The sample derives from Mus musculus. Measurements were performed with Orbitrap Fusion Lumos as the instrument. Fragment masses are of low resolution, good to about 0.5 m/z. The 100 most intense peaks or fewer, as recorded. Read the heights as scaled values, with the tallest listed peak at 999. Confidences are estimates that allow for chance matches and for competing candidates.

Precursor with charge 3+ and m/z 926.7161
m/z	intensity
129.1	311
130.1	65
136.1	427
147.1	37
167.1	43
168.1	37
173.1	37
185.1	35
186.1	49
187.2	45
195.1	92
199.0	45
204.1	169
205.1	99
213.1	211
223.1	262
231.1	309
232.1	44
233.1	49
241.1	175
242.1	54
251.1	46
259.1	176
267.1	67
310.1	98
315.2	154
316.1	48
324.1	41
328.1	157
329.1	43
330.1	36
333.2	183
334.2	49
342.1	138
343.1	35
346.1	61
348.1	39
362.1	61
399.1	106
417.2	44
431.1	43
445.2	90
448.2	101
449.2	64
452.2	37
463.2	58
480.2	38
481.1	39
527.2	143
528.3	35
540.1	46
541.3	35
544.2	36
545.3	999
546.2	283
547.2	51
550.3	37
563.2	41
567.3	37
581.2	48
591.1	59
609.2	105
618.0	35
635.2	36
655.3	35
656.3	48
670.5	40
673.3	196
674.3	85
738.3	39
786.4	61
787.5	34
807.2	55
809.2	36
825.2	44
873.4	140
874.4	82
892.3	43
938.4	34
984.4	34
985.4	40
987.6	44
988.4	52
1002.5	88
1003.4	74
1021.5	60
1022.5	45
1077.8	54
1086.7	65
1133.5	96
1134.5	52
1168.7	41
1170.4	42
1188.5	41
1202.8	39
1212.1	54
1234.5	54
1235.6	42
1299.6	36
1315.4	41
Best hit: EESYES[+79.9663]SGEHESLTMESLKPDEGK (0.70); else EESYESS[+79.9663]GEHESLTMESLKPDEGK (0.15); else EESYESSGEHES[+79.9663]LTMESLKPDEGK (0.10)
Localization is not certain.
Protein: Microtubule-associated protein 2 (Map2, P20357); Protein's organism: Mus musculus; Precursor neutral mass: 2777.126 Da
What each peak is (first sequence):
147.1 → y(1)
204.1 → y(2)
333.2 → y(3)
448.2 → y(4)
545.3 → y(5)
673.3 → y(6)
786.4 → y(7)
873.4 → y(8)
1002.5 → y(9)
1133.5 → y(10)
1234.5 → y(11)
259.1 → b(2)
346.1 → b(3)
892.3 → b(7)
129.1 → y(1)-H2O
186.1 → y(2)-H2O
315.2 → y(3)-H2O
431.1 → y(4)-NH3
527.2 → y(5)-H2O
655.3 → y(6)-H2O
656.3 → y(6)-NH3
984.4 → y(9)-H2O
1086.7 → y(20)-H3PO4++
241.1 → b(2)-H2O
328.1 → b(3)-H2O
231.1 → a(2)
136.1 → imm(Y)
546.2 → y(5) 13C
787.5 → y(7) 13C
874.4 → y(8) 13C
1134.5 → y(10) 13C
1235.6 → y(11) 13C